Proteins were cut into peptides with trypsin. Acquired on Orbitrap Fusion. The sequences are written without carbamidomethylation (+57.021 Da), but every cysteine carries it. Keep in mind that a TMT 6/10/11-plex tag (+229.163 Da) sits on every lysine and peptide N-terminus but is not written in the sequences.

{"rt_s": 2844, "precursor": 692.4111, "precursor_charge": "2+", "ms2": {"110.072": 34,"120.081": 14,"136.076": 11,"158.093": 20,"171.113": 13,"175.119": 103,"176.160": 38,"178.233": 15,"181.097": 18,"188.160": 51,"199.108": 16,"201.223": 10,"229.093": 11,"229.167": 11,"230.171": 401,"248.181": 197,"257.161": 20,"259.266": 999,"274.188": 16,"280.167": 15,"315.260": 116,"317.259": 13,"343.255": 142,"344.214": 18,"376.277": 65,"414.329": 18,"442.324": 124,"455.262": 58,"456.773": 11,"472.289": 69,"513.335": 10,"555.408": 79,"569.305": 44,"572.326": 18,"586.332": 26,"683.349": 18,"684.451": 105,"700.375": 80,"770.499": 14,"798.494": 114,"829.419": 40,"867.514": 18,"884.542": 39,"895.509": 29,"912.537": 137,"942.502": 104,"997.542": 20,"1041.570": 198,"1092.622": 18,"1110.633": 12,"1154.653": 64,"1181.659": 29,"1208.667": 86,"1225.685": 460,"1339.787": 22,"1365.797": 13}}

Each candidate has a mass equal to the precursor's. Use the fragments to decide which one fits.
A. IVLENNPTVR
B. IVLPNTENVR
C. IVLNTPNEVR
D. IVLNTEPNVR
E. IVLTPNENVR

A
How many b and y ions does each candidate match? 15 for A, 9 for B, 10 for C, 10 for D and 9 for E.

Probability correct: 99%
Fragment annotation: y1 at 175.119 | y2 at 274.188 | y4 at 472.289 | y5 at 586.332 | y6 at 700.375 | y7 at 829.419 | y8 at 942.502 | y9 at 1041.570 | b1 at 343.255 | b2 at 442.324 | b3 at 555.408 | b4 at 684.451 | b5 at 798.494 | b6 at 912.537 | b8 at 1110.633 | y1-17 at 158.093 | y2-17 at 257.161 | y4-17 at 455.262 | y5-17 at 569.305 | y6-17 at 683.349 | b6-17 at 895.509 | b8-18 at 1092.622 | a1 at 315.260 | a2 at 414.329 | a5 at 770.499 | a6 at 884.542 | intact tag at 230.171